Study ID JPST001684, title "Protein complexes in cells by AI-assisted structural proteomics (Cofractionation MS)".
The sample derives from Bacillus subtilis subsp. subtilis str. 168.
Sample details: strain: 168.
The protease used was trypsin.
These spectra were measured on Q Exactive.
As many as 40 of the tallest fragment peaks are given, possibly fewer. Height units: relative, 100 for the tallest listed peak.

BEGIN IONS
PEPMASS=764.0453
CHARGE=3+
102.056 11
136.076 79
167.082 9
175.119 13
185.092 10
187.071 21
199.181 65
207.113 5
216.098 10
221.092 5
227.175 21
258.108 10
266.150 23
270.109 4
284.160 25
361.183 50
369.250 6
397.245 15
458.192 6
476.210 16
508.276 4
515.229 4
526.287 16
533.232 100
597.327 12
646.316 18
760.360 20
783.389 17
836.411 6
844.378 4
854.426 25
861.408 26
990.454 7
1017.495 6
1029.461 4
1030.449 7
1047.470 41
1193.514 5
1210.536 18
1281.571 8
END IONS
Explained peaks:
175.119: y_1 +R
361.183: y_3 +GE
476.210: y_4 +N(deam)
533.232: y_5 +G
646.316: y_6 +I
760.360: y_7 +N
861.408: y_8 +T
990.454: y_9 +E
1047.470: y_10 +G
1210.536: y_11 +Y
1281.571: y_12 +A
227.175: b_2 +LI
844.378: y_8-NH3
1029.461: y_10-H2O
1030.449: y_10-NH3
1193.514: y_11-NH3
199.181: a_2
167.082: PS-H2O internal
185.092: PS internal
187.071: GE internal
216.098: TN internal
221.092: YG internal
258.108: EAG internal
266.150: PSV-H2O internal
284.160: PSV internal
397.245: IPSV internal
526.287: PSVLE internal
597.327: PSVLEA internal
102.056: immonium E
136.076: immonium Y
Top candidate: LIPSVLEAGEAYGETNIGN(deam)GER
Probability: 0.99
Modified residues: deamidation on N19 | Chemical formula: C98H156N26O37 | Bond coverage: 12 of 21 | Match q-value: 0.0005 | Protein: Arginine--tRNA ligase (argS, P46906) | Protein positions: 103-124 | Species: Bacillus subtilis | Order taken from the database: P3-E10, G20-E21